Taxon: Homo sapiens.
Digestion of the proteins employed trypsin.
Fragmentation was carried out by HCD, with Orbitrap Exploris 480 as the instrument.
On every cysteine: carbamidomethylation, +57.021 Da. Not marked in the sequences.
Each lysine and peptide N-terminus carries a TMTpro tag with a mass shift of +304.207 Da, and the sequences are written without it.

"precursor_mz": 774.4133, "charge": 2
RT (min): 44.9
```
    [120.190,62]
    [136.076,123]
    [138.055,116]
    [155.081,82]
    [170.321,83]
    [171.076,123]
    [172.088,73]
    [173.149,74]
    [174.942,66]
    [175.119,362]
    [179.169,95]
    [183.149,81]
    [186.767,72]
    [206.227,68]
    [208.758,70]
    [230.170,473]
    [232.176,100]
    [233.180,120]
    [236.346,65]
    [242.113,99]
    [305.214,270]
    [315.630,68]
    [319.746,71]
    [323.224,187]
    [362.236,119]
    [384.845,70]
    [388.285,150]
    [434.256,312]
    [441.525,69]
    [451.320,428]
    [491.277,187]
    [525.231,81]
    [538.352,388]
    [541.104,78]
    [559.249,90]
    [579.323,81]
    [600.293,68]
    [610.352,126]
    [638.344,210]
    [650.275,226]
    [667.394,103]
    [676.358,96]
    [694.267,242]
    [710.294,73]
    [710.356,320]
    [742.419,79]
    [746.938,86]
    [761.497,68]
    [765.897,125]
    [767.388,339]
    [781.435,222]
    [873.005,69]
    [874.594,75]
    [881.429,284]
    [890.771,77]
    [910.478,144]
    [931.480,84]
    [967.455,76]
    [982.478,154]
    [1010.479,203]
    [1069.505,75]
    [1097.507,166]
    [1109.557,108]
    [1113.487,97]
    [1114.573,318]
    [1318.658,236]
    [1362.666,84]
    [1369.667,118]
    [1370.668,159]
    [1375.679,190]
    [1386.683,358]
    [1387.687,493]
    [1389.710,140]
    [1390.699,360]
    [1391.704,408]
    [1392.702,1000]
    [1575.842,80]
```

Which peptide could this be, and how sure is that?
{"EGFENESK": "99%"}

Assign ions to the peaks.
y1 = 451.320 | y2 = 538.352 | b4 = 767.388 | y7 = 1114.573 | b1 = 434.256 | b5 = 881.429 | cleaved tag = 305.214 | y4 = 781.435 | b3 = 638.344 | b6 = 1010.479 | b2 = 491.277 | b7 = 1097.507 | a6 = 982.478 | y5 = 910.478 | a3 = 610.352 | precursor-NH3 2+ = 765.897 | y3 = 667.394 | a7 = 1069.505